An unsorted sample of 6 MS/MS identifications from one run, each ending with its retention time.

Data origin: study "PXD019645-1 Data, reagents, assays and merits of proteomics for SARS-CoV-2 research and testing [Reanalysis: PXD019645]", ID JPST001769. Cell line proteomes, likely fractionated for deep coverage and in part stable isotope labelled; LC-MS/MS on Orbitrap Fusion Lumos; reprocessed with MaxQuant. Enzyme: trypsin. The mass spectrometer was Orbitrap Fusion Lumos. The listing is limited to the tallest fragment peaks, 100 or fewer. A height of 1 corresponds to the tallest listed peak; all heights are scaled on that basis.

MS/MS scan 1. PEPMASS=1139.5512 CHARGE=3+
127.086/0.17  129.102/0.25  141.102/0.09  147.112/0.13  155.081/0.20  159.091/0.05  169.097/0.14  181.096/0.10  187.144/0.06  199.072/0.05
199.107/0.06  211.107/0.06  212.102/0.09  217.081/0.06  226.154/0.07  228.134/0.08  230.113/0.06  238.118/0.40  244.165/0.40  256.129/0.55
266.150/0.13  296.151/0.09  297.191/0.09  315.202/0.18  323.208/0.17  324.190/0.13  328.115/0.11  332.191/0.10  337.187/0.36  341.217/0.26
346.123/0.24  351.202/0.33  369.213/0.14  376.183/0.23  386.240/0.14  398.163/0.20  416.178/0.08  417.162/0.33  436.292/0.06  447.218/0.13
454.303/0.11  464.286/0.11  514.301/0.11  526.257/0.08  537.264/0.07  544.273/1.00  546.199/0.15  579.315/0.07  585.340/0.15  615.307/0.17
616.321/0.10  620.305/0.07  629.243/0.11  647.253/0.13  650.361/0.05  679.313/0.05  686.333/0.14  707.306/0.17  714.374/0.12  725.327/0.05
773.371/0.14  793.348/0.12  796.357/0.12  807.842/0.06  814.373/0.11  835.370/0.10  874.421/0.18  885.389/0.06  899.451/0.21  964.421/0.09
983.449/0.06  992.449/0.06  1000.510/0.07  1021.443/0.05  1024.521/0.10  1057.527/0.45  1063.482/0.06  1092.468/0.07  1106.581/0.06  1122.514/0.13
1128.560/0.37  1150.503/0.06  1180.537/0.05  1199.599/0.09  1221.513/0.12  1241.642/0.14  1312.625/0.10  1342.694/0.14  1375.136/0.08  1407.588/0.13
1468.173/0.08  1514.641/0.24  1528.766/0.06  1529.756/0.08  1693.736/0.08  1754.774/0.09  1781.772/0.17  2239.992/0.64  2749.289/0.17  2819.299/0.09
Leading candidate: GPTILDAPNTEGAHGAEGAEWTLAGTGQEAQAAPK, probability 99%
Interpreted peaks:
  127.086 a2
  129.102 y1-H2O
  147.112 y1
  155.081 b2
  159.091 imm(W)
  212.102 internal AGT-H2O
  226.154 y2-H2O
  228.134 a3
  230.113 internal AGT
  238.118 b3-H2O
  244.165 y2
  256.129 b3
  297.191 y3-H2O
  315.202 y3
  341.217 a4
  351.202 b4-H2O
  369.213 b4
  386.240 y4
  398.163 internal DAPN
  416.178 internal TGQE
  464.286 b5-H2O
  514.301 y5
  579.315 b6-H2O
  585.340 y6
  679.313 b14-NH3²⁺
  714.374 y7
  899.451 y9
  1000.510 y10
  1057.527 y11
  1128.560 y12
  1241.642 y13
  1342.694 y14
  1375.136 y28²⁺
  1468.173 y30²⁺
  1528.766 y15
  2749.289 y28
Recorded at 11.3 min

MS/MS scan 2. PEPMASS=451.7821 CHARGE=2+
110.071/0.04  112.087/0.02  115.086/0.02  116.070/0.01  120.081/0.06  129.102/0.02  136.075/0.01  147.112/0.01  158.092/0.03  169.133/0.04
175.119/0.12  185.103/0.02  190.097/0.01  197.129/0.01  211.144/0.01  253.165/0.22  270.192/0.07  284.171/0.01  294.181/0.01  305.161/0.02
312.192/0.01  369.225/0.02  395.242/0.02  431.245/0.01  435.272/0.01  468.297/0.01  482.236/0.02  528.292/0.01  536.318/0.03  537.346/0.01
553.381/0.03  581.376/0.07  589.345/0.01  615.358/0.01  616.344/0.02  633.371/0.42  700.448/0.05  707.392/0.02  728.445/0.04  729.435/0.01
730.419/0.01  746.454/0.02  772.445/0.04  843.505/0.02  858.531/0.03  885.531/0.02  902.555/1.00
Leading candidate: LRPTLFR, probability 99%
Interpreted peaks:
  112.087 imm(R-NH3)
  120.081 imm(F)
  158.092 y1-NH3
  175.119 y1
  253.165 b2-NH3
  270.192 b2
  294.181 internal PTL-H2O
  305.161 y2-NH3
  312.192 internal PTL
  395.242 y6²⁺
  435.272 y3
  468.297 b4
  536.318 y4
  553.381 a5
  581.376 b5
  615.358 y5-H2O
  616.344 y5-NH3
  633.371 y5
  700.448 a6
  728.445 b6
  772.445 y6-NH3
  902.555 prec
Recorded at 6.6 min

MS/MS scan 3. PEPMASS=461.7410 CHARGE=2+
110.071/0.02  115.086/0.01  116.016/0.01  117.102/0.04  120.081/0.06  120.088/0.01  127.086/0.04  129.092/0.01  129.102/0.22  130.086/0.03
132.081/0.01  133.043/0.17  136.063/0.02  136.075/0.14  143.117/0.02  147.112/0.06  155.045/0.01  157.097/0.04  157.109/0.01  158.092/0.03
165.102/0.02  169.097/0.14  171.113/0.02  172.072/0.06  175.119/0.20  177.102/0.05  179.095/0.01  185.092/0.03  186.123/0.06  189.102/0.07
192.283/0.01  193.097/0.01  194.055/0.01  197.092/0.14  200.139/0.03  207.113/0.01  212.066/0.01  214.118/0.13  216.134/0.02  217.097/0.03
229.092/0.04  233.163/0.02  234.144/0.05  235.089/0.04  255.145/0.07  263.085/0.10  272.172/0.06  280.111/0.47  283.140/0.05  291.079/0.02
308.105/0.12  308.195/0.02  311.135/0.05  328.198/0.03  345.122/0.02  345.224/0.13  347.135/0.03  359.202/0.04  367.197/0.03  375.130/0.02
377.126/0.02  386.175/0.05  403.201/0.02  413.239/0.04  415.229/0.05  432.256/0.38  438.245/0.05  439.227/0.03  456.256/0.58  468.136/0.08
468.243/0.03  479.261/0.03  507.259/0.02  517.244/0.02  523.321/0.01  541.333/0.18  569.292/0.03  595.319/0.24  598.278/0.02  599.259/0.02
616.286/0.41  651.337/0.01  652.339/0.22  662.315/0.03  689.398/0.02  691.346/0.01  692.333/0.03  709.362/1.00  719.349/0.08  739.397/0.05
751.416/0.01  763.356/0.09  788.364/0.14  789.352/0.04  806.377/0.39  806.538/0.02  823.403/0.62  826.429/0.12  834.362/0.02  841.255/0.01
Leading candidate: VNGGYSGLR, probability 99%
Interpreted peaks:
  136.075 imm(Y)
  143.117 internal GL-CO
  157.109 y1-H2O
  158.092 y1-NH3
  171.113 internal GL
  172.072 internal NG
  175.119 y1
  186.123 a2
  197.092 b2-NH3
  214.118 b2
  229.092 internal NGG
  311.135 b4-NH3
  328.198 y3-NH3
  345.224 y3
  403.201 y8-H2O²⁺
  415.229 y4-NH3
  432.256 y4
  595.319 y5
  652.339 y6
  691.346 y7-H2O
  692.333 y7-NH3
  709.362 y7
  806.377 y8-NH3
  823.403 y8
Recorded at 4.7 min

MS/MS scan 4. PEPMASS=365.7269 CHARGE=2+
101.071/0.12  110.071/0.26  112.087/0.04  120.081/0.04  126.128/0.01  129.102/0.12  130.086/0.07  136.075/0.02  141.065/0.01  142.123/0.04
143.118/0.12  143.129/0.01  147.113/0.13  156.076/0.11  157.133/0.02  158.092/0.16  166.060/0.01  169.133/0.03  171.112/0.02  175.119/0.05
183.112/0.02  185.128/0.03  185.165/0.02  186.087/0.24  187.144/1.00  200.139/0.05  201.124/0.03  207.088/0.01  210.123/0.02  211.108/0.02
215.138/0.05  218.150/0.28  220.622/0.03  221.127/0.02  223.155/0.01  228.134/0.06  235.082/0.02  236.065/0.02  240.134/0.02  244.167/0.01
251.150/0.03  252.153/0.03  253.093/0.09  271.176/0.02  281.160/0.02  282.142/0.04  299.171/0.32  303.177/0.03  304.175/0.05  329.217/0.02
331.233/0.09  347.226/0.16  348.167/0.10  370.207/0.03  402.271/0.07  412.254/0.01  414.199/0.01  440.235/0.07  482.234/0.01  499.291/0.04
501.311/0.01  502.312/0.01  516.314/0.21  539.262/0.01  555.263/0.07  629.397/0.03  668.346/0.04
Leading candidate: TLNAIAK, probability 99%
Interpreted peaks:
  129.102 y1-H2O
  130.086 y1-NH3
  147.113 y1
  157.133 internal AI-CO
  158.092 internal NA-CO
  185.128 internal AI
  186.087 internal NA
  187.144 a2
  200.139 y2-H2O
  201.124 y2-NH3
  215.138 b2
  218.150 y2
  228.134 internal LN
  299.171 internal LNA
  331.233 y3
  370.207 internal NAIA
  402.271 y4
  412.254 internal LNAI
  499.291 y5-NH3
  516.314 y5
  629.397 y6
Recorded at 4.5 min

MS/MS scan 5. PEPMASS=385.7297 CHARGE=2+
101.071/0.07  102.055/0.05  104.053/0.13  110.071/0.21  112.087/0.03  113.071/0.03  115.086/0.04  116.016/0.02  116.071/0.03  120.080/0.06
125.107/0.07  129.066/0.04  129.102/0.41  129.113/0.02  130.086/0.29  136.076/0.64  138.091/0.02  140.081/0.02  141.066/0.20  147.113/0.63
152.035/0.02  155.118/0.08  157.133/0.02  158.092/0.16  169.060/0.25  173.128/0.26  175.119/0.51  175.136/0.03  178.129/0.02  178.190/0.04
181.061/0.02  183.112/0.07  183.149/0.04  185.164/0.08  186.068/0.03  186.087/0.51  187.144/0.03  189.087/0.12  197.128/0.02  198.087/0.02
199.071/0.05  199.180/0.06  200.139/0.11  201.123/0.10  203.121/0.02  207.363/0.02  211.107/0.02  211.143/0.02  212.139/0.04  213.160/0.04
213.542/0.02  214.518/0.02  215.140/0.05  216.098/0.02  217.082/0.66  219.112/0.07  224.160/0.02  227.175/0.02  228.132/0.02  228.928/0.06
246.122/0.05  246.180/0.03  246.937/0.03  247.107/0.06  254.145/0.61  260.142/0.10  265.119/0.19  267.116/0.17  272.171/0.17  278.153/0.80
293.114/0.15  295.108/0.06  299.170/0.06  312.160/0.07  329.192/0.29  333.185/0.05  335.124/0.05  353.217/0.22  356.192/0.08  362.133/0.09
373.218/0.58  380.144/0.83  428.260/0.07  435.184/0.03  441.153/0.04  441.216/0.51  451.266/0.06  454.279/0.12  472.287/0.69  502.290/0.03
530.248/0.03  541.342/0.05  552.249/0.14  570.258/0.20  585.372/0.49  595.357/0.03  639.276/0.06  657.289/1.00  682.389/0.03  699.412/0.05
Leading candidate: ANLVTPR, probability 99%
Interpreted peaks:
  112.087 imm(R-NH3)
  129.113 imm(R)
  158.092 a2
  169.060 b2-NH3
  175.119 y1
  186.087 b2
  228.132 y4-NH3²⁺
  272.171 y2
  299.170 b3
  356.192 y3-NH3
  373.218 y3
  454.279 y4-H2O
  472.287 y4
  585.372 y5
  682.389 y6-NH3
  699.412 y6
Recorded at 4.8 min

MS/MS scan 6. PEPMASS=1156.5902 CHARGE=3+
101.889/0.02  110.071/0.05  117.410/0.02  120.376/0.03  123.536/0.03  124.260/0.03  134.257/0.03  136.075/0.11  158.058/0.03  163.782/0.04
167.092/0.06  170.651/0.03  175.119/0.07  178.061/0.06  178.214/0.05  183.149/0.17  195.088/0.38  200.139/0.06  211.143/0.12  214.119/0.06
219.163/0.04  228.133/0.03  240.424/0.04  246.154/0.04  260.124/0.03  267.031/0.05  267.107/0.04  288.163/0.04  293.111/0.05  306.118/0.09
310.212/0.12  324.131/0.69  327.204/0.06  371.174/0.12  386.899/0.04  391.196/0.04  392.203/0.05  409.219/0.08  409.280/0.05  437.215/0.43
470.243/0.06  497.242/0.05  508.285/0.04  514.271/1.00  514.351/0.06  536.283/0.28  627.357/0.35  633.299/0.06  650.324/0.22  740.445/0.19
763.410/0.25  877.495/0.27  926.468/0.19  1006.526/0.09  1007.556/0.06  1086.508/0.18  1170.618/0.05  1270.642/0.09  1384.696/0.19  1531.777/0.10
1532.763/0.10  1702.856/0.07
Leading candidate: GHELVNIYC(cam)PIVVSNAGLFNTYEHLLPGNAR, probability 99%
Interpreted peaks:
  110.071 imm(H)
  136.075 imm(Y)
  167.092 a2
  175.119 y1
  183.149 internal PI-CO
  195.088 b2
  200.139 internal NI-CO
  211.143 internal PI
  214.119 internal VN
  228.133 internal NI
  246.154 y2
  267.107 internal HE
  293.111 internal YE
  306.118 b3-H2O
  310.212 internal PIV
  324.131 b3
  327.204 internal LVN
  371.174 internal C(cam)PI
  391.196 internal NIY
  409.219 a4
  409.280 internal PIVV
  437.215 b4
  470.243 internal C(cam)PIV
  497.242 y5-NH3
  508.285 a5
  514.271 y5
  536.283 b5
  627.357 y6
  633.299 b6-NH3
  650.324 b6
  740.445 y7
  763.410 b7
  877.495 y8
  926.468 b8
  1006.526 y9
  1086.508 b9
  1270.642 y11
  1384.696 y12
  1531.777 y13
Recorded at 15.6 min